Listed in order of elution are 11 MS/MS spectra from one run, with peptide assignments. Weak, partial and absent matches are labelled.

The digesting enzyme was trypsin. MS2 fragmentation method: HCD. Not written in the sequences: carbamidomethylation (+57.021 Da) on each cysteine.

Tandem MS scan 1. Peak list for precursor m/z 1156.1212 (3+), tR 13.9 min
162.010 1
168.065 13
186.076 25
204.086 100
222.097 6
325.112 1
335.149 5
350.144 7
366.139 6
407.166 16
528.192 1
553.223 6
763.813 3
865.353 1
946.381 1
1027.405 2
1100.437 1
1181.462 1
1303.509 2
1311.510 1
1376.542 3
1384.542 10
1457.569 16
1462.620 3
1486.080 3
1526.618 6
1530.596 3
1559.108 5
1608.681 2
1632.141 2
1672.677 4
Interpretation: unidentified

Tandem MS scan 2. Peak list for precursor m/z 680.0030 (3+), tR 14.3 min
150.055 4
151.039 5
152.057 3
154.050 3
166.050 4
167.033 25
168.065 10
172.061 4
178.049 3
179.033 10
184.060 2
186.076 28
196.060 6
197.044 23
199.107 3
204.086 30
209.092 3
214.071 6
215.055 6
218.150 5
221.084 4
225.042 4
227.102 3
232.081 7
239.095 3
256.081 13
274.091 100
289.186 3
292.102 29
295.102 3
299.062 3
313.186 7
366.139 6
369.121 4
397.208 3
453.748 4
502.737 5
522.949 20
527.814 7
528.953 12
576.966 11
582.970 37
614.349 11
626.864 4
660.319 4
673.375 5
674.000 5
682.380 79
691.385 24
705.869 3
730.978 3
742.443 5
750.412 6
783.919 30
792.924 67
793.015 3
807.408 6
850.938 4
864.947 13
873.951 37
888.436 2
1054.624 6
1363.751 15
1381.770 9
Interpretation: EPTPSKKPVEAAK, carrying O-linked sugar of composition HexNAc1Hex1NeuAc1 (+656.228 Da) at an undetermined site - fairly high, 90%
Explained peaks:
ion	m/z
HexNAc-2H2O	168.065
HexNAc-H2O	186.076
a2	199.107
HexNAc	204.086
b2-H2O	209.092
y2	218.150
b2	227.102
NeuAc-H2O	274.091
y3	289.186
NeuAc	292.102
int. PSK	313.186
HexHexNAc	366.139
int. PVEA	397.208
y10(2+)	527.814
Y1(3+)	528.953
y6	614.349
y12(2+)	626.864
Y0(2+)	691.385
y7	742.443
b7-H2O	750.412
Y1(2+)	792.924
y10	1054.624
Y0	1381.770

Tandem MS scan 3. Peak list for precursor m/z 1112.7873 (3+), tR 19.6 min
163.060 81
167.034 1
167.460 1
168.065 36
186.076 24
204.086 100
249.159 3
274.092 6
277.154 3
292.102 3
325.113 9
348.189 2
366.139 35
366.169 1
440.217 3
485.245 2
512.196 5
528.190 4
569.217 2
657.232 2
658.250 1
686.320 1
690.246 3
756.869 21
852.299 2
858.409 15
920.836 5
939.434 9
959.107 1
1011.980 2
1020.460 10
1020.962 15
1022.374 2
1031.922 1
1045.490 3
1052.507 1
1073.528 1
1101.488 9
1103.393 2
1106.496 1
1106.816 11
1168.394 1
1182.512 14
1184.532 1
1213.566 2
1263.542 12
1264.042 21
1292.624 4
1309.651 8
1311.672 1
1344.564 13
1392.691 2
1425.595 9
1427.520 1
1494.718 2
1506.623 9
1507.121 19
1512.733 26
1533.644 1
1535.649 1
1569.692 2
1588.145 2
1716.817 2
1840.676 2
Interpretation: YLYLASNHSNK carrying about 2027 Da of N-glycan of unsettled composition - fairly high, 90%
Explained peaks:
ion	m/z
HexNAc-2H2O	168.065
HexNAc-H2O	186.076
HexNAc	204.086
a2	249.159
b2	277.154
y3	348.189
HexHexNAc	366.139
b3	440.217
y4	485.245
Hex2HexNAc	528.190
y6	686.320
Y1(2+)	756.869
Y2(2+)	858.409
Y3(2+)	939.434
Y4(2+)	1020.460
Y4(2+) 13C	1020.962
Y5(2+)	1101.488
Y0	1309.651
Y1	1512.733

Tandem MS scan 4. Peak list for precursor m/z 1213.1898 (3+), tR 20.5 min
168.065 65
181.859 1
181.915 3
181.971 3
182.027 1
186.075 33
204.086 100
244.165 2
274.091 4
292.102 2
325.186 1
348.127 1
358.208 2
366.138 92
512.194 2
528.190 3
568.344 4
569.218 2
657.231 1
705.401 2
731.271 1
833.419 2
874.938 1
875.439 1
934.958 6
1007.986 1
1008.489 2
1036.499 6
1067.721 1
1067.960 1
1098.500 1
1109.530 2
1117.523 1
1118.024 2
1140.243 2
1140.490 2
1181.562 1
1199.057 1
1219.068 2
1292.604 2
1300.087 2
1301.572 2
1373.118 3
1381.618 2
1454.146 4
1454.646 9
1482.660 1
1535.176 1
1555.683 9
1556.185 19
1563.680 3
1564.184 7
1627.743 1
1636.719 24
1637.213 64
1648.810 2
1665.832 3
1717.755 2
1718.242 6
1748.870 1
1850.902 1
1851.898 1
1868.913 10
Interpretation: VTGLNCTTNHPINPK with an N-glycan of about 1972 Da, composition not settled - fairly high, 90%
Explained peaks:
ion	m/z
HexNAc-2H2O	168.065
HexNAc-H2O	186.075
HexNAc	204.086
y2	244.165
int. PIN	325.186
y3	358.208
HexHexNAc	366.138
HexHexNAcFuc	512.194
Hex2HexNAc	528.190
y5	568.344
y6	705.401
Y0(2+)	833.419
Y1(2+)	934.958
Y1+Fuc(2+)	1007.986
Y1+Fuc(2+) 13C	1008.489
Y2(2+)	1036.499
b10	1098.500
Y2+Fuc(2+)	1109.530
Y3(2+)	1117.523
Y3(2+) 13C	1118.024
y10	1181.562
Y0	1665.832
Y1	1868.913

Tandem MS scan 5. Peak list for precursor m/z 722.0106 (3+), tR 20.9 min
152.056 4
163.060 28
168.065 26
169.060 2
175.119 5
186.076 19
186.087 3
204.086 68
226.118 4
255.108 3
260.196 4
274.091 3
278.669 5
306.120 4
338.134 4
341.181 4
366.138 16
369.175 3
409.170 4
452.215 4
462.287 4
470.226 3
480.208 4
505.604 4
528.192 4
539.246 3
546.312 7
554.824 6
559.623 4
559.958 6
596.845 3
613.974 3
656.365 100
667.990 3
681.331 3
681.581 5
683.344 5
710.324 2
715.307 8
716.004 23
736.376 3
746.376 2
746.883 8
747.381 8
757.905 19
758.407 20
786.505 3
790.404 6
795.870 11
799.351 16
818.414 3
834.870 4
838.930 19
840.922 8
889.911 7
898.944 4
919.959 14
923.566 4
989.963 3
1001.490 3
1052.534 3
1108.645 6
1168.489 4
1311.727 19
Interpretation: AN(+1054.37)HSGAVVLLK picked at isotope +1 - fairly high, 90%
Calculated monoisotopic mass: 2162.0101 Da
Share of listed intensity explained: 62%
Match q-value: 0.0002
Explained peaks:
ion	m/z
HexNAc-2H2O	168.065
b2-NH3	169.060
HexNAc-H2O	186.076
b2	186.087
HexNAc	204.086
y2	260.196
b3-NH3	306.120
HexHexNAc	366.138
y9(2+)	462.287
Y2(3+)	505.604
Hex2HexNAc	528.192
Y0(2+)	554.824
Y3(3+)	559.623
Y3(3+) 13C	559.958
Y1(2+)	656.365
b8	736.376
Y2(2+)	757.905
Y2(2+) 13C	758.407
y8	786.505
Y3(2+)	838.930
Y4(2+)	919.959
y9	923.566
Y0	1108.645
Y1	1311.727

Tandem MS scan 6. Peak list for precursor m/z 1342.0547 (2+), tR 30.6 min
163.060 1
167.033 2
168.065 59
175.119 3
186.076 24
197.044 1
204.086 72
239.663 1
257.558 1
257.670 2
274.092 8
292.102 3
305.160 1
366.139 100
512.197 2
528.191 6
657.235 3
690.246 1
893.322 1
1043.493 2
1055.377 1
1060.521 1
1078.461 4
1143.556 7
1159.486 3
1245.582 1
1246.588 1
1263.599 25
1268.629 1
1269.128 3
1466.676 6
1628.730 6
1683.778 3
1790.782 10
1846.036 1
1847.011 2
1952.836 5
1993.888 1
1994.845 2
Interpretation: unassigned

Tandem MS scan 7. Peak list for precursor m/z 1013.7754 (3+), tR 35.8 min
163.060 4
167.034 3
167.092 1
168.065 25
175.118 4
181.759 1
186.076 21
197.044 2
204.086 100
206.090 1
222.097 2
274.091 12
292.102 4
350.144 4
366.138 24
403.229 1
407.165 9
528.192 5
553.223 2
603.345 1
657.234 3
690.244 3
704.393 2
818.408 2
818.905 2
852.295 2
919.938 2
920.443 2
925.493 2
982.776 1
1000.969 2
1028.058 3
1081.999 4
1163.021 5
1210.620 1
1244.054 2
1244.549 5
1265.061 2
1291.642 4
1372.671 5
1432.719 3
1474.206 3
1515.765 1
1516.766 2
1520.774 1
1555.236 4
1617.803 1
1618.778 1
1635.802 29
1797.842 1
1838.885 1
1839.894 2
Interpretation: DTGELNVTSILDR, glycosylated (about 1607 Da of glycan, composition uncertain) - fairly high, 90%
Explained peaks:
ion	m/z
HexNAc-2H2O	168.065
y1	175.118
HexNAc-H2O	186.076
HexNAc	204.086
HexHexNAc	366.138
y3	403.229
Hex2HexNAc	528.192
y5	603.345
y6	704.393
Y1(2+)	818.408
Y1(2+) 13C	818.905
Y2(2+)	919.938
Y2(2+) 13C	920.443
Y3(2+)	1000.969
Y4(2+)	1081.999
Y5(2+)	1163.021
Y0	1432.719
Y1	1635.802
Y2	1838.885
Y2 13C	1839.894

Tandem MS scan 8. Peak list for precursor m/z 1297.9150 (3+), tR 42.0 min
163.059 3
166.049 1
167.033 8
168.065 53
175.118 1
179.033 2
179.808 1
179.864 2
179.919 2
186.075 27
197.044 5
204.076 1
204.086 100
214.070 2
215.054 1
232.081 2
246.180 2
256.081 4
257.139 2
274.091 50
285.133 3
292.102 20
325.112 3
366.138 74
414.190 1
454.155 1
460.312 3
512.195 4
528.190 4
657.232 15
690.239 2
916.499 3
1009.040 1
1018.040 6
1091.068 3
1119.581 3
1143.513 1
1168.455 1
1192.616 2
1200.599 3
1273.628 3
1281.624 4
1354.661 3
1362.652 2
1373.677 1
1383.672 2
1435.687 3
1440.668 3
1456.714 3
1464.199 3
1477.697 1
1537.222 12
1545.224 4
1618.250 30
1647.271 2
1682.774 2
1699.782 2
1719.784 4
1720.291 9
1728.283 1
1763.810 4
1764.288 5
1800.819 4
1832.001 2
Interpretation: HFFN(+2059.73)VSDELALVTIVK - fairly high, 90%
Calculated monoisotopic mass: 3890.7229 Da
Mass error: +0.1 ppm
Share of listed intensity explained: 74%
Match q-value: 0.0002
Explained peaks:
ion	m/z
HexNAc-2H2O	168.065
HexNAc-H2O	186.075
HexNAc	204.086
y2	246.180
a2	257.139
NeuAc-H2O	274.091
b2	285.133
NeuAc	292.102
HexHexNAc	366.138
b3-H2O	414.190
y4	460.312
HexHexNAcFuc	512.195
Hex2HexNAc	528.190
HexHexNAcNeuAc	657.232
Y0(2+)	916.499
Y1(2+)	1018.040
Y1+Fuc(2+)	1091.068
Y2(2+)	1119.581
b10-NH3	1143.513
Y2+Fuc(2+)	1192.616
Y3(2+)	1200.599
b11	1273.628
Y4(2+)	1281.624
b12-H2O	1354.661
Y5(2+)	1362.652
b13-NH3	1456.714
Y0	1832.001

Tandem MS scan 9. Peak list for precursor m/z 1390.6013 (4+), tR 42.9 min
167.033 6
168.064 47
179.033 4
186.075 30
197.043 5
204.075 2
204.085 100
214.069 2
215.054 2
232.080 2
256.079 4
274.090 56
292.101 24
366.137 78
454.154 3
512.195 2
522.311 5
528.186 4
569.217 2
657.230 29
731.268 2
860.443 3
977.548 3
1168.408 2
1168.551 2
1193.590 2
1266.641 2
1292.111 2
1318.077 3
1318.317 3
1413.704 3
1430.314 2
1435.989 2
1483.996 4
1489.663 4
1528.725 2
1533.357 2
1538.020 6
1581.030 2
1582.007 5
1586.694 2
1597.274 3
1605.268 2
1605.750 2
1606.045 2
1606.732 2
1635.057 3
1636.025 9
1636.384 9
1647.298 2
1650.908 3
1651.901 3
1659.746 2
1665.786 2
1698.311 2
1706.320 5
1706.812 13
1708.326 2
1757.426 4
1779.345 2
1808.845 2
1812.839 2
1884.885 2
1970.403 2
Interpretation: IN(+2350.83)GTQICPNDLVAFHDFSSDLENVPHLR - fairly high, 90%
Calculated monoisotopic mass: 5558.3711 Da
Mass error: +0.9 ppm
Share of listed intensity explained: 75%
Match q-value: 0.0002
Explained peaks:
ion	m/z
HexNAc-2H2O	168.064
HexNAc-H2O	186.075
HexNAc	204.085
NeuAc-H2O	274.090
NeuAc	292.101
HexHexNAc	366.137
HexHexNAcFuc	512.195
y4	522.311
Hex2HexNAc	528.186
HexHexNAcNeuAc	657.230
y8	977.548
y11	1266.641
y12	1413.704
y13	1528.725
y14	1665.786
Y1(2+)	1706.320
Y1(2+) 13C	1706.812
Y1+Fuc(2+)	1779.345
y15	1812.839

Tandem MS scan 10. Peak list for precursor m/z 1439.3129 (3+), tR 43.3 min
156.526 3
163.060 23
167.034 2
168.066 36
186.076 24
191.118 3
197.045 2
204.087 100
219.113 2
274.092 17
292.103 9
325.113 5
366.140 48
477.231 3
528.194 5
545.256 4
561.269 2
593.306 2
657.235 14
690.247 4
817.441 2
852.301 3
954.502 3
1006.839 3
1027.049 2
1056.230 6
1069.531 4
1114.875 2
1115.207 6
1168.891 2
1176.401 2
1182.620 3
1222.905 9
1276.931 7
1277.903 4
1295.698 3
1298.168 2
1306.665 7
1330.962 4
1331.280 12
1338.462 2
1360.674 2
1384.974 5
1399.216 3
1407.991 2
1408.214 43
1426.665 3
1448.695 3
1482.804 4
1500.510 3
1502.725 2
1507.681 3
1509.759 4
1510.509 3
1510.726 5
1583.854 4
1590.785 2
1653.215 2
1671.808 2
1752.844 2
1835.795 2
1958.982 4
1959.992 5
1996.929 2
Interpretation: AFENVTDLQWLILDHNLLENSK carrying about 1703 Da of N-glycan of unsettled composition, taking the precursor as the M+1 isotope peak - fairly high, 90%
Explained peaks:
ion	m/z
HexNAc-2H2O	168.066
HexNAc-H2O	186.076
a2	191.118
HexNAc	204.087
b2	219.113
HexHexNAc	366.140
y4	477.231
Hex2HexNAc	528.194
b5	561.269
y7	817.441
y8	954.502
Y2(3+)	1006.839
y9	1069.531
Y4(3+)	1114.875
Y4(3+) 13C	1115.207
Y5(3+)	1168.891
y10	1182.620
y11	1295.698
Y0(2+)	1306.665
Y1(2+)	1408.214
Y2(2+)	1509.759
Y3(2+)	1590.785
Y4(2+)	1671.808
Y5(2+)	1752.844

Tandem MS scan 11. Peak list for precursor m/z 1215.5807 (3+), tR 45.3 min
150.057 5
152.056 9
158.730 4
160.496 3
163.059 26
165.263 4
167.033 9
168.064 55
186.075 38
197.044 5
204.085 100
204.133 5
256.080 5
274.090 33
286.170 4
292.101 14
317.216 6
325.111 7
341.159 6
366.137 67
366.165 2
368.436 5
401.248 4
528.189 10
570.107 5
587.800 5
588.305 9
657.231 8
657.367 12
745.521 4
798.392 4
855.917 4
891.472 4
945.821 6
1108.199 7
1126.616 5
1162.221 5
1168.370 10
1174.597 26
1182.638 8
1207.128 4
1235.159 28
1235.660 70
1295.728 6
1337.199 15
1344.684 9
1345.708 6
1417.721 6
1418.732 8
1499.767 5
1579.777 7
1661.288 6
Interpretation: RNPNITLIGLPWSFPGWLGK, glycosylated (about 1378 Da of glycan, composition uncertain) - fairly high, 90%
Explained peaks:
ion	m/z
HexNAc-2H2O	168.064
HexNAc-H2O	186.075
HexNAc	204.085
y2	204.133
y3	317.216
int. PGW	341.159
HexHexNAc	366.137
Hex2HexNAc	528.189
y10(2+)	587.800
y6	657.367
y8	891.472
y10	1174.597
Y1(2+)	1235.159
Y1(2+) 13C	1235.660
Y3(2+)	1417.721
Y5(2+)	1579.777